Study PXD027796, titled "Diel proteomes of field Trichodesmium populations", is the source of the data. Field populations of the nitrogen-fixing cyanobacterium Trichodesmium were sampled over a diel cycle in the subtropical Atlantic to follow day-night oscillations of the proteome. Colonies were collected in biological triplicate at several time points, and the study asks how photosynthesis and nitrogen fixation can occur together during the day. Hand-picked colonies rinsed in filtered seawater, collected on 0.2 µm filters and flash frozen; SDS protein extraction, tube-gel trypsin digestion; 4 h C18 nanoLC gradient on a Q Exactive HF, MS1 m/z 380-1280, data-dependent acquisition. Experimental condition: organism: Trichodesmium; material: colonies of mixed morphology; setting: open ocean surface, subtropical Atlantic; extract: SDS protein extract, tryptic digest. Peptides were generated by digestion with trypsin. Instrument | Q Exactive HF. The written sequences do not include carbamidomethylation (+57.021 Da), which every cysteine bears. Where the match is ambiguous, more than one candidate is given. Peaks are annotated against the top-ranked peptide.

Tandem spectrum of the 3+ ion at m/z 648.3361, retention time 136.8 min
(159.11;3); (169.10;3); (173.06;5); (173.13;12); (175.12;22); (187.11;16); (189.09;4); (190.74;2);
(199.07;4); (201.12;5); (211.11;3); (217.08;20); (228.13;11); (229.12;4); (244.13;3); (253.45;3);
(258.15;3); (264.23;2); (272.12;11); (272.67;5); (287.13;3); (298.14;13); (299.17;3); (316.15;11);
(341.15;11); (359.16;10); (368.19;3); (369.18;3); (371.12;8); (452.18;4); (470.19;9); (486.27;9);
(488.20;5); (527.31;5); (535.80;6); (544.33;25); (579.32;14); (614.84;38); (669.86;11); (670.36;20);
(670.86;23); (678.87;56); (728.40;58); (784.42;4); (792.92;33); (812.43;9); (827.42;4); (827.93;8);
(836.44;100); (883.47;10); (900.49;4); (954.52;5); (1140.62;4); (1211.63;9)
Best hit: none found
Neutral mass: 1941.986 Da